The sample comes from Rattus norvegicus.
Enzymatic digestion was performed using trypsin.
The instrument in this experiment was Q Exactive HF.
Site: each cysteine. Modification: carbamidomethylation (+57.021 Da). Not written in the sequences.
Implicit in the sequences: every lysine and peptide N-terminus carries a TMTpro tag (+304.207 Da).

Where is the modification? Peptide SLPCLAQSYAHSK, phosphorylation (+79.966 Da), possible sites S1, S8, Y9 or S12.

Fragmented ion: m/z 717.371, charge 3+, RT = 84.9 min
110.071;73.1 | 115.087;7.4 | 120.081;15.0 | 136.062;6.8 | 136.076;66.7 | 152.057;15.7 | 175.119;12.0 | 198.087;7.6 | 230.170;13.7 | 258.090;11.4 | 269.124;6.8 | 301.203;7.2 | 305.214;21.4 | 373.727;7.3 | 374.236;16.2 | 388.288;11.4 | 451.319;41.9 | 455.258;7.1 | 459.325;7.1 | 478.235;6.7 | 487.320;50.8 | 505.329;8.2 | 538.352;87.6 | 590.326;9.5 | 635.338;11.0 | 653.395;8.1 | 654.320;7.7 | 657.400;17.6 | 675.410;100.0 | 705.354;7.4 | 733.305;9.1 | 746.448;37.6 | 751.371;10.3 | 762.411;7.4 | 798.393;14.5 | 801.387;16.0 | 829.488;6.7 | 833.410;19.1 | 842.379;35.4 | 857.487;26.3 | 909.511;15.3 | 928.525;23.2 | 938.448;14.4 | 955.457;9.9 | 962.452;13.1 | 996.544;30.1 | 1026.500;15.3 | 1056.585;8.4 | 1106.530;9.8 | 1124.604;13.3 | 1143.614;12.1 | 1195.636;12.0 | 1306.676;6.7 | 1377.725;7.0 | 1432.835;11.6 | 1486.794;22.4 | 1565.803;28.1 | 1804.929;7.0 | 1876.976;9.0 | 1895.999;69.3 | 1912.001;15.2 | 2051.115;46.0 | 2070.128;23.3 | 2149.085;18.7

The residue carrying it is S1: S[Phospho]LPCLAQSYAHSK. Checked against b_4 at 842.379, y_6 at 996.544 and y_11 at 1565.803: S1 fits, no fit for S8. Ion(s) b_4 at 842.379, y_6 at 996.544 and y_11 at 1565.803: match for S1, no match for Y9. A modification at S1 accounts for y_2 at 538.352, y_3 at 675.410 and y_4 at 746.448, whereas one at S12 does not.

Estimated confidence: 0.99
Peak annotations:
- 451.319: y_1
- 538.352: y_2
- 675.410: y_3
- 746.448: y_4
- 373.727: y_4²⁺
- 909.511: y_5
- 455.258: y_5²⁺
- 996.544: y_6
- 1124.604: y_7
- 1195.636: y_8
- 1565.803: y_11
- 842.379: b_4
- 955.457: b_5
- 1026.500: b_6
- 657.400: y_3-H2O
- 487.320: b_2-H3PO4
- 857.487: b_5-H3PO4
- 928.525: b_6-H3PO4
- 1056.585: b_7-H3PO4
- 1143.614: b_8-H3PO4
- 1306.676: b_9-H3PO4
- 1377.725: b_10-H3PO4
- 258.090: int. PC
- 110.071: imm H
- 136.076: imm Y
- 305.214: tag ion